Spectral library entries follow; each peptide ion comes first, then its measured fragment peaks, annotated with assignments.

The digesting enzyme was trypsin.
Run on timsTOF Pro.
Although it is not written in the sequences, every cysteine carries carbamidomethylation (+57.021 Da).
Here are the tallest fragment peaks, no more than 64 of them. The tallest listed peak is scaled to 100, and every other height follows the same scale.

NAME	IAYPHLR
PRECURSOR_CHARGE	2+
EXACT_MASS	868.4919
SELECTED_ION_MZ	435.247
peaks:
[288.203,8] (y2),[289.200,7],[309.132,8],[361.155,7],[380.163,6],[389.227,8]
[408.225,5] (y3-NH3),[425.257,10] (y3),[426.770,4],[463.277,7],[488.281,4],[505.282,20] (y4-NH3)
[507.271,6],[510.250,5],[521.598,3],[522.207,2],[522.310,100] (y4),[570.742,3]
[576.182,2],[578.321,4],[611.253,6],[639.365,4],[668.340,6] (y5-NH3),[668.369,3]
[685.370,16],[685.384,12] (y5),[685.471,6],[716.392,5],[739.377,5] (y6-NH3),[756.409,65] (y6)
[756.430,6],[757.399,8]
Assignment confidence: 99%